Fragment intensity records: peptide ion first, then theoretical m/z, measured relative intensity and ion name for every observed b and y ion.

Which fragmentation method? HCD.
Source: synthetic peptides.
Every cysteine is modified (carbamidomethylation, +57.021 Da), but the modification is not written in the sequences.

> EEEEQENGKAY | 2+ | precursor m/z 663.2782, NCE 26
(182.081 9702) y1
(253.118 10000) y2
(259.092 9399) b2
(381.213 1801) y3
(388.135 2000) b3
(405.193 500) y7++
(438.235 6201) y4
(517.178 1700) b4
(534.236 900) y9++
(537.223 500) b9++
(552.278 5000) y5
(572.741 2200) b10++
(645.236 2500) b5
(681.320 5400) y6
(774.279 1400) b6
(809.379 3899) y7
(888.322 700) b7
(938.421 3501) y8
(945.343 600) b8
(1067.464 4700) y9
(1073.438 1100) b9
(1144.475 1100) b10

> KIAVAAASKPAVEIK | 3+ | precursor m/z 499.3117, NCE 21
(147.113 600) y1
(242.186 900) b2
(260.197 3999) y2
(313.223 200) b3
(328.703 1200) y6++
(412.292 400) b4
(420.769 800) b9++
(436.266 200) y8++
(471.785 300) y9++
(483.329 300) b5
(507.303 200) y10++
(542.822 700) y11++
(554.366 800) b6
(592.356 700) y12++
(618.869 5200) b13++
(625.403 900) b7
(627.874 9302) y13++
(656.398 4500) y6
(675.411 1000) b14++
(684.417 10000) y14++
(712.435 1500) b8
(840.530 300) b9
(871.525 300) y8

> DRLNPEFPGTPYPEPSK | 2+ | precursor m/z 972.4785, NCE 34
(147.113 1500) y1
(234.145 2000) y2
(272.135 300) b2
(331.198 10000) y3
(460.240 400) y4
(485.243 200) b8++
(499.262 800) b4
(557.293 3999) y5
(596.315 200) b5
(720.356 600) y6
(725.358 2300) b6
(817.409 1600) y7
(872.426 2900) b7
(914.965 200) y16++
(1026.500 700) b9
(1072.531 1200) y10
(1127.548 2100) b10
(1219.599 200) y11
(1224.601 200) b11
(1387.664 2600) b12
(1445.695 200) y13
(1613.759 1700) b14

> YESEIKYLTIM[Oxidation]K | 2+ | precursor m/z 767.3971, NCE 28
(147.113 2100) y1
(293.113 5498) b2
(294.148 6201) y2
(380.145 1400) b3
(407.232 1600) y3
(508.280 2700) y4
(509.188 3401) b4
(513.307 800) y8++
(577.828 400) y9++
(621.344 10000) y10++
(622.272 1899) b5
(685.865 2100) y11++
(694.344 400) b11++
(750.367 800) b6
(784.427 4700) y6
(912.522 4900) y7
(913.430 1100) b7
(1025.606 2800) y8
(1026.514 1801) b8
(1127.562 1600) b9
(1154.649 700) y9
(1240.646 2100) b10
(1241.681 4500) y10
(1370.724 500) y11
(1387.681 500) b11

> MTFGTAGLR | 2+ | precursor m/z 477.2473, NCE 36
(175.119 2900) y1
(233.095 1700) b2
(345.224 1100) y3
(416.262 2000) y4
(517.309 1801) y5
(574.331 8301) y6
(721.399 10000) y7
(822.447 3899) y8

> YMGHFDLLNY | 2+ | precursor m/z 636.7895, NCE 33
(182.081 8901) y1
(295.111 400) b2
(296.124 4099) y2
(376.147 700) b6++
(432.689 200) b7++
(489.191 1801) b4
(636.260 1400) b5
(751.287 5801) b6
(864.371 10000) b7
(977.455 4399) b8
(978.468 2100) y8
(1091.498 1100) b9

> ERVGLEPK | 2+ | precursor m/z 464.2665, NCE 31
(147.113 1700) y1
(244.166 10000) y2
(286.151 200) b2
(399.745 500) y7++
(442.241 300) b4
(555.325 2000) b5
(684.367 9702) b6

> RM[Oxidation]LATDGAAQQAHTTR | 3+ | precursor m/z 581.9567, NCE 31
(175.119 1459) y1
(257.640 2500) y4++
(276.167 1562) y2
(293.159 1459) y5++
(295.160 312) b5++
(357.188 521) y6++
(377.214 3855) y3
(381.184 1875) b7++
(416.703 3542) b8++
(421.217 1562) y7++
(452.221 2500) b9++
(456.736 2291) y8++
(488.265 1354) b4
(492.254 312) y9++
(514.273 6460) y4
(516.251 312) b10++
(520.765 2605) y10++
(580.280 1042) b11++
(585.310 10000) y5
(589.313 417) b5
(615.798 521) b12++
(684.328 1146) b13++
(704.340 2396) b6
(713.369 9272) y6
(761.361 5938) b7
(832.398 8228) b8
(841.427 5522) y7
(903.435 5000) b9
(912.465 2291) y8
(1031.494 1562) b10
(1159.552 312) b11
(1230.590 417) b12

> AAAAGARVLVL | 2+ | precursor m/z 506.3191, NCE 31
(132.102 5098) y1
(143.081 8599) b2
(214.119 7500) b3
(231.170 3899) y2
(285.156 2000) b4
(334.696 1600) b8++
(342.177 300) b5
(391.238 600) b9++
(399.763 100) y8++
(440.772 200) b10++
(569.315 800) b7
(599.424 700) y5
(668.384 3101) b8
(670.461 1300) y6
(727.482 10000) y7
(781.468 7402) b9
(798.520 7202) y8
(869.557 6499) y9
(880.536 3201) b10
(940.594 400) y10

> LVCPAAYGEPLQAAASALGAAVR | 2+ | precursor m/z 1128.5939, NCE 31
(175.119 400) y1
(213.160 400) b2
(345.224 300) y3
(373.190 1300) b3
(473.283 800) y5
(541.280 400) b5
(586.367 300) y6
(612.317 700) b6
(657.404 400) y7
(744.436 700) y8
(775.381 400) b7
(815.473 700) y9
(886.510 1200) y10
(942.502 1801) y20++
(957.548 1600) y11
(961.445 300) b9
(1022.518 500) y21++
(1085.606 900) y12
(1198.690 300) y13
(1295.743 10000) y14
(1424.786 1200) y15
(1481.807 5498) y16
(1644.870 3899) y17
(1715.907 1700) y18
(1786.945 500) y19
(1883.997 1899) y20

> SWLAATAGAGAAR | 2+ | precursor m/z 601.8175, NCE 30
(175.119 900) y1
(246.156 300) y2
(274.119 10000) b2
(317.193 200) y3
(374.215 800) y4
(387.203 3101) b3
(445.252 700) y5
(458.240 1200) b4
(502.273 3601) y6
(529.277 400) b5
(573.310 3000) y7
(630.325 200) b6
(674.358 5298) y8
(745.395 5400) y9
(816.432 7402) y10
(929.516 4399) y11

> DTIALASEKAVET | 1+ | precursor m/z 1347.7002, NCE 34
(217.082 900) b2
(330.166 3401) b3
(401.203 10000) b4
(514.287 4199) b5
(547.309 3000) y5
(585.324 3701) b6
(672.356 1000) b7
(676.351 700) y6
(763.383 1200) y7
(801.399 600) b8
(834.420 600) y8
(929.494 400) b9
(947.504 200) y9
(1000.531 6201) b10
(1018.542 200) y10
(1099.599 2800) b11
(1228.642 1000) b12
(1232.673 100) y12

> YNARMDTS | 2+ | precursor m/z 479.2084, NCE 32
(104.052 300) imm. M
(106.050 3101) y1
(207.098 1200) y2
(278.114 1801) b2
(349.151 500) b3
(376.163 200) b6++
(505.252 1100) b4
(609.266 1400) y5
(636.292 800) b5
(680.303 9302) y6
(751.319 6201) b6
(794.346 10000) y7
(852.367 1100) b7

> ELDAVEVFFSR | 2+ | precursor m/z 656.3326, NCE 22
(175.119 300) y1
(243.134 2000) b2
(262.151 1200) y2
(358.161 1200) b3
(409.219 2400) y3
(429.198 2100) b4
(442.237 300) y7++
(477.756 100) y8++
(528.266 2200) b5
(535.269 200) y9++
(556.288 5400) y4
(591.811 200) y10++
(655.356 3601) y5
(657.309 900) b6
(756.377 700) b7
(784.399 10000) y6
(883.467 3201) y7
(903.446 300) b8
(954.504 1100) y8
(1069.531 2900) y9